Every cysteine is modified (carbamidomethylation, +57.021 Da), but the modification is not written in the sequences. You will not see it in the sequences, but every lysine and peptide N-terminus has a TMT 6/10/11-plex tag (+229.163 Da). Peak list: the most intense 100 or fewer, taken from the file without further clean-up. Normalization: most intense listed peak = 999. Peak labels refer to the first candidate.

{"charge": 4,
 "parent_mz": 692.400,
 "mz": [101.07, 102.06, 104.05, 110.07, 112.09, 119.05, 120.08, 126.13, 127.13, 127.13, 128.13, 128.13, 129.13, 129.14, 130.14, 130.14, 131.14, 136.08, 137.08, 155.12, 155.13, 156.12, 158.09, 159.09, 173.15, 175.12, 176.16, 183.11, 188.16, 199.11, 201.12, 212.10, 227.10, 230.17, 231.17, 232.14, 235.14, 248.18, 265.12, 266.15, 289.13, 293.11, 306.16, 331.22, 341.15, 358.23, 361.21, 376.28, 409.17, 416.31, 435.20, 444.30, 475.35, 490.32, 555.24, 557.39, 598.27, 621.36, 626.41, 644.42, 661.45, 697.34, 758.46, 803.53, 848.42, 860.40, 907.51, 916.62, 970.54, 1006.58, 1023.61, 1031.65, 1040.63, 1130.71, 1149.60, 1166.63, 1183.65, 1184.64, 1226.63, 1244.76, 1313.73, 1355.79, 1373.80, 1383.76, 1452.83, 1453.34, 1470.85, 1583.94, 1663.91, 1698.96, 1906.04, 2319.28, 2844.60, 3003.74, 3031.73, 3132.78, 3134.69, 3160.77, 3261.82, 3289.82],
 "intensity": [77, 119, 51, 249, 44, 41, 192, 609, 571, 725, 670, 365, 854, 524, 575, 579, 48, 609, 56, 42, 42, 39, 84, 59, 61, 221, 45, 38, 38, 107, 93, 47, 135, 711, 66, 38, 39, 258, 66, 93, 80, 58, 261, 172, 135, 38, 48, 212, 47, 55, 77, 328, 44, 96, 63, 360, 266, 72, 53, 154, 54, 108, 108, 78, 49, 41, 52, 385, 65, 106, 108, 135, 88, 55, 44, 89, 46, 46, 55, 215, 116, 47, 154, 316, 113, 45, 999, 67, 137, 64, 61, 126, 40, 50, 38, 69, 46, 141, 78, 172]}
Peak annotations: 376.28 [y1], 490.32 [y2], 1355.79 [y7], 101.07 [immonium Q], 102.06 [immonium E], 104.05 [immonium M], 110.07 [immonium H], 230.17 [cleaved tag], 126.13 [tag reporter], 127.13 [tag reporter], 127.13 [tag reporter], 128.13 [tag reporter], 128.13 [tag reporter], 129.13 [tag reporter], 129.14 [tag reporter], 130.14 [tag reporter], 130.14 [tag reporter], 131.14 [tag reporter], 231.17 [cleaved tag iso1]
Top hit: AQEKVHEMEKEHLNK
Reliability: 0.60
Lower-ranked matches: -

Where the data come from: In terms of species, the sample is from Homo sapiens. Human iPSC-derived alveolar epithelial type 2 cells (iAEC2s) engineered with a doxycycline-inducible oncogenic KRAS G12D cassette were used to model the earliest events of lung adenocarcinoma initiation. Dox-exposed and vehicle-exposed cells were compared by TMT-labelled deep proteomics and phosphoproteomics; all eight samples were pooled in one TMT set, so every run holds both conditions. Sample details: strain: iPSC line with NKX2-1 GFP and SFTPC tdTomato reporters; material: iPSC-derived alveolar epithelial type 2 cells; genotype: doxycycline-inducible KRAS G12D in AAVS1; extract: whole proteome; tmt mix: doxycycline vs vehicle. Proteins were digested with trypsin. The mass spectrometer used for acquisition was Q Exactive HF-X. Processing: isotope clusters collapsed and converted to charge 1; other peaks left as measured.